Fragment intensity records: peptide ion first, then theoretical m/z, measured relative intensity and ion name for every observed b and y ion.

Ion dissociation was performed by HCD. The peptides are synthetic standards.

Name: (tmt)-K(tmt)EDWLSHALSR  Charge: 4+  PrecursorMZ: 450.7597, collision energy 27
175.119, 10% "y1"
262.151, 5% "y2"
292.169, 27% "y5++"
335.685, 10% "y6++"
375.235, 29% "y3"
416.252, 46% "b3++"
446.272, 100% "y4"
452.255, 22% "b7+++"
475.935, 12% "b8+++"
485.267, 7% "y8++"
509.292, 37% "b4++"
542.640, 2% "b10+++"
565.834, 34% "b5++"
583.331, 15% "y5"
609.350, 59% "b6++"
670.363, 12% "y6"
677.880, 2% "b7++"

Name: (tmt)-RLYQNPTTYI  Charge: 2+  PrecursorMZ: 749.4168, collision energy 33
132.102, 3% "y1"
295.165, 31% "y2"
386.271, 6% "b1"
396.213, 2% "y3"
452.764, 35% "b5++"
499.355, 3% "b2"
501.290, 23% "b6++"
551.814, 75% "b7++"
594.313, 16% "y5"
602.338, 100% "b8++"
662.419, 3% "b3"
683.869, 45% "b9++"
708.356, 2% "y6"
790.477, 11% "b4"
904.520, 33% "b5"
1102.621, 11% "b7"
1203.668, 13% "b8"
1366.732, 2% "b9"

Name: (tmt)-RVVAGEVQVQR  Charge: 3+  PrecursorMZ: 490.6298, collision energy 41
175.119, 74% "y1"
193.639, 28% "b1++"
243.174, 7% "b2++"
265.656, 1% "y4++"
292.708, 8% "b3++"
303.178, 20% "y2"
315.190, 2% "y5++"
328.226, 5% "b4++"
356.737, 13% "b5++"
386.271, 6% "b1"
402.246, 37% "y3"
421.258, 100% "b6++"
470.793, 44% "b7++"
530.305, 53% "y4"
534.822, 74% "b8++"
584.356, 5% "b9++"
629.373, 31% "y5"
648.385, 6% "b10++"
655.445, 2% "b4"
712.467, 4% "b5"
758.416, 6% "y6"
815.437, 19% "y7"
841.509, 20% "b6"
886.474, 14% "y8"
940.578, 6% "b7"
985.543, 4% "y9"
1068.636, 5% "b8"
1084.611, 3% "y10"

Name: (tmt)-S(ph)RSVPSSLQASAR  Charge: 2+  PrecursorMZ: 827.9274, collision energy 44
175.119, 100% "y1"
246.156, 11% "y2"
333.188, 8% "y3"
404.225, 18% "y4"
458.746, 3% "y9++"
532.284, 6% "y5"
645.368, 7% "y6"
732.400, 6% "y7"
819.432, 9% "y8"
916.485, 55% "y9"
1015.553, 13% "y10"
1102.585, 16% "y11"
1322.667, 4% "b10"

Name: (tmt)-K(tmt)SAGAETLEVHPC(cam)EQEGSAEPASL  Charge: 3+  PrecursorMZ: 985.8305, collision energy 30
110.071, 5% "immonium H"
132.102, 1% "y1"
219.134, 14% "y2"
290.171, 4% "y3"
387.224, 58% "y4"
437.282, 2% "b5++"
501.803, 3% "b6++"
516.266, 2% "y5"
552.327, 3% "b7++"
587.428, 2% "b1"
608.869, 4% "b8++"
673.390, 14% "b9++"
722.924, 15% "b10++"
791.454, 15% "b11++"
919.995, 4% "b13++"
984.517, 8% "b14++"
1002.598, 3% "b6"
1048.546, 10% "b15++"
1113.067, 10% "b16++"
1141.578, 8% "b17++"
1185.094, 7% "b18++"
1216.730, 3% "b8"
1220.613, 21% "b19++"
1285.134, 100% "b20++"
1345.773, 7% "b9"
1369.179, 3% "b22++"
1444.841, 8% "b10"
1581.900, 14% "b11"